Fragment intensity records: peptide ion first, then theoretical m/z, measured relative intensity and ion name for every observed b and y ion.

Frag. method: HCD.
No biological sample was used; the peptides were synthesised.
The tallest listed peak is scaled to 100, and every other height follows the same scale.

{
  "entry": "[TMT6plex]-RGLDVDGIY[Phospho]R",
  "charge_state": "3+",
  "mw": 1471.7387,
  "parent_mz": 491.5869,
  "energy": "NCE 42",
  "peak_list": [[175.119, 24.0, "y1"], [193.639, 8.0, "b1^2"], [222.150, 9.0, "b2^2"], [278.692, 4.0, "b3^2"], [336.206, 100.0, "b4^2"], [385.740, 3.0, "b5^2"], [386.271, 1.0, "b1"], [418.149, 18.0, "y2"], [443.253, 30.0, "b6^2"], [471.764, 24.0, "b7^2"], [528.306, 3.0, "b8^2"], [531.233, 5.0, "y3"], [556.377, 3.0, "b3"], [588.254, 54.0, "y4"], [649.821, 1.0, "b9^2"], [671.404, 5.0, "b4"], [703.281, 17.0, "y5"], [802.349, 8.0, "y6"], [885.499, 2.0, "b6"], [917.376, 1.0, "y7"], [942.521, 5.0, "b7"]]
}

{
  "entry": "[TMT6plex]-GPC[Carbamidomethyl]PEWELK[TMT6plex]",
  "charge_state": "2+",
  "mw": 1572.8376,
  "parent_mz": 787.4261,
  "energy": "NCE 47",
  "peak_list": [[287.192, 100.0, "b1"], [376.276, 82.0, "y1"], [384.244, 15.0, "b2"], [489.360, 53.0, "y2"], [544.275, 57.0, "b3"], [618.402, 24.0, "y3"], [641.328, 3.0, "b4"], [770.370, 47.0, "b5"], [804.482, 18.0, "y4"], [933.524, 4.0, "y5"], [956.450, 6.0, "b6"], [1030.577, 8.0, "y6"], [1085.492, 8.0, "b7"]]
}

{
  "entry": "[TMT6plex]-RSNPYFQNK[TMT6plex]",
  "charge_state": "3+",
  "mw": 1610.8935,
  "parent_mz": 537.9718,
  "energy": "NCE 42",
  "peak_list": [[294.177, 48.0, "b3^2"], [342.703, 74.0, "b4^2"], [376.276, 100.0, "y1"], [424.235, 50.6, "b5^2"], [473.303, 19.5, "b2"], [490.319, 87.0, "y2"], [497.769, 18.2, "b6^2"], [561.798, 18.2, "b7^2"], [587.346, 35.1, "b3"], [618.377, 49.3, "y3"], [765.446, 74.0, "y4"], [847.462, 20.8, "b5"]]
}

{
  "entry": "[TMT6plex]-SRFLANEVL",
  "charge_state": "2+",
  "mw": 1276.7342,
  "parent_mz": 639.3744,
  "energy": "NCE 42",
  "peak_list": [[132.102, 14.0, "y1"], [231.170, 12.0, "y2"], [317.202, 3.0, "b1"], [367.232, 5.0, "b4^2"], [402.750, 11.0, "b5^2"], [459.772, 70.0, "b6^2"], [473.303, 9.0, "b2"], [524.293, 100.0, "b7^2"], [573.827, 8.0, "b8^2"], [620.372, 4.0, "b3"], [733.456, 6.0, "b4"], [804.493, 9.0, "b5"], [918.536, 22.0, "b6"], [961.547, 3.0, "y8"], [1047.578, 20.0, "b7"]]
}

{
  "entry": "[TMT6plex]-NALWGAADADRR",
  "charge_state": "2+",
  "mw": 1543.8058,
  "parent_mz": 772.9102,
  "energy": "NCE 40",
  "peak_list": [[175.119, 100.0, "y1"], [331.220, 21.0, "y2"], [344.213, 38.0, "b1"], [415.250, 50.0, "b2"], [517.284, 4.0, "y4"], [528.334, 38.0, "b3"], [685.854, 6.0, "b11^2"], [714.414, 10.0, "b4"], [771.435, 15.0, "b5"], [842.472, 11.0, "b6"], [913.509, 6.0, "b7"], [1028.536, 13.0, "b8"], [1099.573, 3.0, "b9"], [1214.600, 8.0, "b10"], [1370.701, 4.0, "b11"]]
}

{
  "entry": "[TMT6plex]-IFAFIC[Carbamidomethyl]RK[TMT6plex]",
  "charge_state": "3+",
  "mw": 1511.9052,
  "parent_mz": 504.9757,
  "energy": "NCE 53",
  "peak_list": [[266.692, 2.0, "y2^2"], [343.254, 97.0, "b1"], [376.276, 49.0, "y1"], [490.323, 100.0, "b2"], [532.377, 2.0, "y2"], [561.360, 75.0, "b3"], [585.836, 1.0, "y7^2"], [692.407, 1.0, "y3"], [708.428, 16.0, "b4"], [821.512, 1.0, "b5"], [1023.597, 2.0, "y6"]]
}

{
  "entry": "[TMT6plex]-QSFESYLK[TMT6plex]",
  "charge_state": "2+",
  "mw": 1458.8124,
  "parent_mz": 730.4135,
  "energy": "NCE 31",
  "peak_list": [[358.229, 97.0, "b1"], [376.276, 93.0, "y1"], [445.261, 38.0, "b2"], [489.360, 41.0, "y2"], [592.329, 28.0, "b3"], [652.423, 25.0, "y3"], [739.455, 70.0, "y4"], [808.404, 30.0, "b5"], [868.498, 41.0, "y5"], [971.467, 35.0, "b6"], [1015.566, 33.0, "y6"], [1084.551, 46.0, "b7"], [1102.598, 100.0, "y7"]]
}

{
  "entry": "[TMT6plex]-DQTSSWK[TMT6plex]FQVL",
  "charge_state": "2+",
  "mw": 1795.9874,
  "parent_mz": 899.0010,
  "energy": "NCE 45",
  "peak_list": [[132.102, 3.0, "y1"], [231.170, 20.0, "y2"], [345.197, 100.0, "b1"], [473.256, 44.0, "b2"], [574.303, 26.0, "b3"], [646.356, 16.0, "b7^2"], [661.335, 31.0, "b4"], [719.890, 4.0, "b8^2"], [748.367, 37.0, "b5"], [783.919, 4.0, "b9^2"], [863.555, 3.0, "y5"], [934.447, 12.0, "b6"]]
}

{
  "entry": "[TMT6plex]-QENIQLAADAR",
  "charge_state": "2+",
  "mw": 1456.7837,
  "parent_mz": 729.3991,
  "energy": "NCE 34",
  "peak_list": [[175.119, 9.0, "y1"], [246.156, 100.0, "y2"], [358.229, 9.0, "b1"], [361.183, 2.0, "y3"], [432.220, 1.0, "y4"], [487.271, 6.0, "b2"], [503.257, 2.0, "y5"], [601.314, 6.0, "b3"], [616.341, 1.0, "y6"], [714.398, 5.0, "b4"], [744.400, 2.0, "y7"], [842.457, 6.0, "b5"], [955.541, 3.0, "b6"], [971.527, 2.0, "y9"], [1026.578, 2.0, "b7"], [1097.615, 1.0, "b8"], [1100.569, 2.0, "y10"], [1212.642, 8.0, "b9"]]
}

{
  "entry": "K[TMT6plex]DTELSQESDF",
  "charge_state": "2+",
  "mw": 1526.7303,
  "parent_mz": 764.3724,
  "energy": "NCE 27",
  "peak_list": [[166.086, 22.0, "y1"], [281.113, 17.0, "y2"], [368.145, 9.0, "y3"], [408.737, 18.0, "b5^2"], [452.253, 15.0, "b6^2"], [473.292, 13.0, "b2"], [497.188, 12.0, "y4"], [516.282, 14.0, "b7^2"], [574.340, 8.0, "b3"], [580.803, 45.0, "b8^2"], [624.319, 12.0, "b9^2"], [625.246, 8.0, "y5"], [681.833, 14.0, "b10^2"], [703.382, 60.0, "b4"], [712.278, 6.0, "y6"], [816.466, 100.0, "b5"], [825.362, 3.0, "y7"], [903.498, 49.0, "b6"], [1031.557, 30.0, "b7"], [1160.600, 25.0, "b8"], [1247.632, 4.0, "b9"], [1362.659, 2.0, "b10"]]
}

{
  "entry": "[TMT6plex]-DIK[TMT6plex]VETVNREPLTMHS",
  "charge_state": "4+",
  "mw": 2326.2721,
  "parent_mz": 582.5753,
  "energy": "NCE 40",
  "peak_list": [[106.050, 7.0, "y1"], [243.109, 65.0, "y2"], [345.197, 60.0, "b1"], [408.273, 25.0, "b3^2"], [457.807, 29.0, "b4^2"], [458.281, 12.0, "b2"], [505.308, 16.0, "b9^3"], [522.329, 37.0, "b5^2"], [548.322, 42.0, "b10^3"], [572.853, 25.0, "b6^2"], [580.673, 34.0, "b11^3"], [618.368, 52.0, "b12^3"], [622.387, 28.0, "b7^2"], [652.051, 100.0, "b13^3"], [679.408, 22.0, "b8^2"], [695.731, 39.0, "b14^3"], [821.980, 9.0, "b10^2"], [927.048, 9.0, "b12^2"], [977.572, 21.0, "b13^2"]]
}

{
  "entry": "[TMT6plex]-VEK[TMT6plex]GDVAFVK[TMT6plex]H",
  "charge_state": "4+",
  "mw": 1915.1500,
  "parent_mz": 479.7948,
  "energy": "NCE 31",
  "peak_list": [[156.077, 44.0, "y1"], [257.171, 9.0, "y2^2"], [306.705, 6.0, "y3^2"], [329.239, 1.0, "b1"], [380.239, 6.0, "y4^2"], [408.273, 2.0, "b3^2"], [415.758, 2.0, "y5^2"], [436.784, 1.0, "b4^2"], [465.292, 6.0, "y6^2"], [494.297, 49.0, "b5^2"], [513.335, 32.0, "y2"], [543.832, 26.0, "b6^2"], [579.350, 57.0, "b7^2"], [587.701, 100.0, "b10^3"], [612.403, 7.0, "y3"], [652.884, 30.0, "b8^2"], [702.419, 6.0, "b9^2"], [759.471, 3.0, "y4"]]
}